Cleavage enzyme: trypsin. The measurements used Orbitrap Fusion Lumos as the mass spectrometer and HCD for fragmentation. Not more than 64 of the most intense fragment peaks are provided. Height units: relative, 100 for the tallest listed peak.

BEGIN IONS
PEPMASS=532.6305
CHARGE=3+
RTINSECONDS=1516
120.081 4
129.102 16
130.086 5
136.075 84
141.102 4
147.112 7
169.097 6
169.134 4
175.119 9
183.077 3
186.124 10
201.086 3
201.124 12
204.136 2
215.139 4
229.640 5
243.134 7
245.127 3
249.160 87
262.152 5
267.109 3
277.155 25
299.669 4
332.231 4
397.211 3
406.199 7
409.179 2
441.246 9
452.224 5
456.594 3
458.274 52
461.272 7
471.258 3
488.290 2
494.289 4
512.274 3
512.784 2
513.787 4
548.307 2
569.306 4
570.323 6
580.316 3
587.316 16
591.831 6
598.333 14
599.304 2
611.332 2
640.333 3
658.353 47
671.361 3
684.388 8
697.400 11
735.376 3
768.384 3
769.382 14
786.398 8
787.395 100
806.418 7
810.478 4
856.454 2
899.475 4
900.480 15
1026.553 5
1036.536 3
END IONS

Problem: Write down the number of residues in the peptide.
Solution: It contains 14 residues.

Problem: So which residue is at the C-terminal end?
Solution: K, that is, lysine.

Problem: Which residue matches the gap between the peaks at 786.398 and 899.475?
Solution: Spacing 113.077 -> leucine or isoleucine (L/I), residue mass 113.084.

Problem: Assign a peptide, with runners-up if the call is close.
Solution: DIK[+57.0215]GVSEIVHEGKK - 90%

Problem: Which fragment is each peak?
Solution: 277.155 b5-NH3++ | 129.102 y1-H2O | 769.382 b7-NH3 | 598.333 y5 | 201.124 a2 | 697.400 y6 | 441.246 b8-H2O++ | 684.388 y12++ | 786.398 b7 | 461.272 y4 | 147.112 y1 | 591.831 y11++ | 570.323 b5 | 130.086 y1-NH3 | 452.224 internal HEGK | 1026.553 y9 | 299.669 y5++ | 810.478 y7 | 899.475 b8 | 494.289 y13+++ | 513.787 y9++ | 332.231 y3 | 768.384 b7-H2O | 456.594 y12+++ | 397.211 b3-NH3 | 640.333 b6-NH3 | 471.258 b4 | 580.316 y5-H2O